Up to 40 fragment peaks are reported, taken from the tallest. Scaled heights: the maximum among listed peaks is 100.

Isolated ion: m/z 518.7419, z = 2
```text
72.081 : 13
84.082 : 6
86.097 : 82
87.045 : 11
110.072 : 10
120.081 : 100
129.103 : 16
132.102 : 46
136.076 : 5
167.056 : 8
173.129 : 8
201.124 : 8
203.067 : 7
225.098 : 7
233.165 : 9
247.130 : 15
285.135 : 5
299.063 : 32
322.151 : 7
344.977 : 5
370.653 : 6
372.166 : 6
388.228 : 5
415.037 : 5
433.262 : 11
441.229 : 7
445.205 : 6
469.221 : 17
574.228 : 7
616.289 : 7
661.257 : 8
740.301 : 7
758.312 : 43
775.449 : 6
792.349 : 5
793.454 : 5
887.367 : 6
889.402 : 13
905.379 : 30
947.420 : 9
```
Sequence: FPSHFSSDL
Estimated confidence: 0.99
PTMs: none
Chemical formula: C48H65N11O15
Calculated mass: 1035.4662 Da
Error: +3.0 ppm
Cleavages seen: 6 of 8
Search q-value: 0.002
Measured neutral mass: 1035.469 Da
What each peak is: y1 (132.102); y2 (247.130); y7 (792.349); y8 (889.402); y8 2+ (445.205); b4 (469.221); b5 (616.289); b8 (905.379); b8-H2O (887.367); a4 (441.229); int SD (203.067); int SH (225.098); int HF (285.135); int PSH (322.151); int SHF (372.166); Imm-L/I (86.097); Imm-H (110.072); Imm-F (120.081)

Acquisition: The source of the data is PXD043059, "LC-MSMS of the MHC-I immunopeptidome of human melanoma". Origin (species): Homo sapiens. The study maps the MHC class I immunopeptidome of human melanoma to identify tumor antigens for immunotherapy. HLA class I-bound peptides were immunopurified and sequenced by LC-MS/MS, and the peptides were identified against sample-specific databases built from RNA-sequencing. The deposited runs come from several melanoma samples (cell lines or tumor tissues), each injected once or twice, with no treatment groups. The sample: extract: MHC class I immunoprecipitated peptides. No protease was used to prepare these peptides. Mass spectrometer used: orbitrap.